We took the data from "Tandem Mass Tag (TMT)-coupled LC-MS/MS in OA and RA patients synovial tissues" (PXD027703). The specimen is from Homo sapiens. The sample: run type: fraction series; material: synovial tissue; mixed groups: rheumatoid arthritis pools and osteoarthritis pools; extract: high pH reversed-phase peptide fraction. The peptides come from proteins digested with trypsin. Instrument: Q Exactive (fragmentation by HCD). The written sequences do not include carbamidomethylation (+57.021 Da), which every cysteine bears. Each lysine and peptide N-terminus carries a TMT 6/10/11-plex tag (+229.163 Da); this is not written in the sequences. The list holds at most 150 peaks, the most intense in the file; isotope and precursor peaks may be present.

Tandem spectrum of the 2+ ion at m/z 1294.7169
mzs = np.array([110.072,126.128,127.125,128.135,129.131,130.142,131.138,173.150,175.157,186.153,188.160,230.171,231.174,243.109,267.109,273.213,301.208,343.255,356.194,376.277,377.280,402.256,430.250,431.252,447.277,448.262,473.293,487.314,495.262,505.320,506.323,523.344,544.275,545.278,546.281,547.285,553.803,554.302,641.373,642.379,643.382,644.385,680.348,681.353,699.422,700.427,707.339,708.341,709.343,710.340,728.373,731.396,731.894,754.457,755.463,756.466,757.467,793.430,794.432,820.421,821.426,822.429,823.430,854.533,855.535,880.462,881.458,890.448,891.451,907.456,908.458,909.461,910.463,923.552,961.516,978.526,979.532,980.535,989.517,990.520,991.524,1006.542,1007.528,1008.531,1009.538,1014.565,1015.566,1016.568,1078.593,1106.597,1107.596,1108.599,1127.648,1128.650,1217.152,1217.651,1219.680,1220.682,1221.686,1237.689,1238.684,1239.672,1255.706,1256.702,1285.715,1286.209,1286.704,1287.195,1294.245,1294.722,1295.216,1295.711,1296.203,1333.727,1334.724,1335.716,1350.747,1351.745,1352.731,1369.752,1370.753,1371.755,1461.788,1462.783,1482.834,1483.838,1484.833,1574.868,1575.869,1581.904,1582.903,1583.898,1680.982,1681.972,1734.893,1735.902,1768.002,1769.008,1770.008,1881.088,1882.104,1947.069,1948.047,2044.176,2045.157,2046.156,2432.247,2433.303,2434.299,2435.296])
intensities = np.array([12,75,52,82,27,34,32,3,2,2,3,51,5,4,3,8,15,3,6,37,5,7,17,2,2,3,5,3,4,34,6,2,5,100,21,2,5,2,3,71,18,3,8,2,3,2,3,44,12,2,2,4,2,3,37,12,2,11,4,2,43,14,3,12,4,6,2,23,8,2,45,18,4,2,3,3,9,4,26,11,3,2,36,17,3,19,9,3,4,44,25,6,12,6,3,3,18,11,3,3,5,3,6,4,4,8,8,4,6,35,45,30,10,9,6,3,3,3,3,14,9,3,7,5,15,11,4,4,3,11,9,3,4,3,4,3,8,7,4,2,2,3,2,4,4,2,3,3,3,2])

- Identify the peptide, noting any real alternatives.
  * AEDYLSVVLNQLCVLHEK, confident

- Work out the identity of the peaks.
  b3 545.278 | reporter ion 128.135 | reporter ion 126.128 | y3 642.379 | reporter ion 127.125 | cleaved tag 230.171 | p(2+) 13C 1295.216 | b6 908.458 | b4 708.341 | b8 1106.597 | b5 821.426 | y4 755.463 | y1 376.277 | b7 1007.528 | p(2+) 1294.722 | reporter ion 130.142 | y2 505.320 | reporter ion 131.138 | p(2+) 13C2 1295.711 | reporter ion 129.131 | b7-H2O 989.517 | b8 13C 1107.596 | b6-H2O 890.448 | b3 13C 546.281 | y6 1014.565 | y3 13C 643.382 | b6 13C 909.461 | b9 1219.680 | b2 430.250 | b7 13C 1008.531 | b1 301.208 | y10 1482.834 | b5 13C 822.429 | y9 1369.752 | b4 13C 709.343 | y5 854.533 | y7 1127.648 | y4 13C 756.466 | imm(H) 110.072 | b7-H2O 13C 990.520 | a5 793.430 | y11 1581.904 | b9 13C 1220.682 | y10 13C 1483.838 | p(2+) 13C3 1296.203 | a7 979.532 | y11 13C 1582.903 | y9 13C 1370.753 | y6 13C 1015.566 | b10 1333.727 | a4 680.348 | a1 273.213 | b6-H2O 13C 891.451 | p-NH3(2+) 13C 1286.704 | p-NH3(2+) 1286.209 | y13 1768.002 | b11 1461.788 | y13 13C 1769.008 | a2 402.256 | y2 13C 506.323 | b8 13C2 1108.599 | y8 1255.706 | y7 13C 1128.650 | a6 880.462 | b10 13C 1334.724 | int. LNQ 356.194 | y1 13C 377.280 | b11 13C 1462.783 | y8-NH3 1238.684 | cleaved tag 13C 231.174 | p-NH3(2+) 13C2 1287.195 | a7 13C 980.535 | y5 13C 855.535 | p-H2O(2+) 1285.715 | y10 13C2 1484.833 | b6 13C2 910.463 | y8 13C 1256.702 | y12 1680.982 | int. NQ 243.109 | b13 1734.893 | a5 13C 794.432 | b12 1574.868 | y13 13C2 1770.008 | b12 13C 1575.869 | b9 13C2 1221.686 | y12 13C 1681.972 | y9-NH3 1352.731 | b7 13C2 1009.538 | y9 13C2 1371.755 | b5 13C2 823.430 | y2-H2O 487.314 | b10 13C2 1335.716 | y9-H2O 1351.745 | y6 13C2 1016.568 | y11 13C2 1583.898 | b13 13C 1735.902 | y3 13C2 644.385 | y8-H2O 1237.689 | b7-H2O 13C2 991.524 | int. HE 267.109 | y14 13C 1882.104 | b2 13C 431.252 | y4 13C2 757.467 | a4 13C 681.353 | a6 13C 881.458 | b3 13C2 547.285 | b4 13C2 710.340 | y14 1881.088

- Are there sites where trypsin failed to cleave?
  There are none.

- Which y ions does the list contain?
  y1, y2, y3, y4, y5, y6, y7, y8, y9, y10, y11, y12, y13 and y14.

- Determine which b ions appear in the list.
  b1, b2, b3, b4, b5, b6, b7, b8, b9, b10, b11, b12 and b13.